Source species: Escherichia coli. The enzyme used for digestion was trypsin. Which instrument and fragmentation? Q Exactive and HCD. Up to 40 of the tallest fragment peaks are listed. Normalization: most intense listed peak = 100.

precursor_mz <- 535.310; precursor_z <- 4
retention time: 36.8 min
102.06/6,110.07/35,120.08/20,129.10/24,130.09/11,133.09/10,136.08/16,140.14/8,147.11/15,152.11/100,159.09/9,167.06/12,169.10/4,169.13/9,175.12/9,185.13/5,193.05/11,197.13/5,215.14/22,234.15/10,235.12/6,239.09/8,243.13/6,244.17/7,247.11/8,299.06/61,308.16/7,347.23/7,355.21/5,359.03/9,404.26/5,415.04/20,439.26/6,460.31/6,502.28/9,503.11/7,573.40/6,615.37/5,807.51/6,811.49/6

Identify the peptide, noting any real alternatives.
LEK[Crotonyl]WQTHLINPHIILSK (confident)

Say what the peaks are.
102.06  E immonium
110.07  H immonium
129.10  y1-H2O
130.09  y1-NH3
147.11  y1
159.09  W immonium
215.14  a2
234.15  y2
243.13  b2
347.23  y3
404.26  y7++
439.26  b3
460.31  y4
573.40  y5
807.51  y7

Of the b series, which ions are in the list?
b2 and b3.

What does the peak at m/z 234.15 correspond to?
The peak at m/z 234.15 is the ion y2, which here means the last 2 residues (SK), charge 1+.

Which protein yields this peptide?
Ribosome-associated factor Y (yfiA, P0AD51), residues 27 to 43.